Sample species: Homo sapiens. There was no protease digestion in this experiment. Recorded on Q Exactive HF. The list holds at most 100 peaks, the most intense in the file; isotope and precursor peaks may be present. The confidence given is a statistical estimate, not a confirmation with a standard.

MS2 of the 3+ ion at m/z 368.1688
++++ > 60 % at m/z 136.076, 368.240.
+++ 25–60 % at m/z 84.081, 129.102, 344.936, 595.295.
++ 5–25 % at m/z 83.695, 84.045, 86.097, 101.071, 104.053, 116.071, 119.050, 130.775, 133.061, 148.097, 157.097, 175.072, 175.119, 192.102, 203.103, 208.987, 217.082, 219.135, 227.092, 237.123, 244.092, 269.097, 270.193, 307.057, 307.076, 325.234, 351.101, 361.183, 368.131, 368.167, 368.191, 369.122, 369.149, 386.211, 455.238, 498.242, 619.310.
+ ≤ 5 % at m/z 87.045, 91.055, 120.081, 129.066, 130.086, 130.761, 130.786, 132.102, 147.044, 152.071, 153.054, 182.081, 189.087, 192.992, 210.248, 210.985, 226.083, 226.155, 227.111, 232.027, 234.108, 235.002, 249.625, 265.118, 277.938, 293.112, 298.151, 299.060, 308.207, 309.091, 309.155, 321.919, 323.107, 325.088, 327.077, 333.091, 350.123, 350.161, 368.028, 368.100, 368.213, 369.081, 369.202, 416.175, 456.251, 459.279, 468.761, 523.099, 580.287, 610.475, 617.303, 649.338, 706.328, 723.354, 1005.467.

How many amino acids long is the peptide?
It has 9 residues.

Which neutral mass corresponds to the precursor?
That works out to 1101.485 Da: (m/z − 1.00728) × 3.

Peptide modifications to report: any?
The answer is no.

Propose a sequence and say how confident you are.
YTDQPHADR, confident, 99%

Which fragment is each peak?
ion	m/z
Q-NH3 immonium	84.045
Q immonium	101.071
Y immonium	136.076
y1	175.119
a2	237.123
y4 2+	249.625
b2	265.118
y5 2+	298.151
y3	361.183
parent 3+	368.167
y4	498.242
y5	595.295
y6-NH3	706.328
y6	723.354

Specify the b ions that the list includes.
b2.

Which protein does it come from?
Sphingolipid delta(4)-desaturase DES1 (DEGS1, O15121), residues 14 to 22.

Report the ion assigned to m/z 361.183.
Peak at m/z 361.183, assigned y3: the last 3 residues (ADR), charge 1+.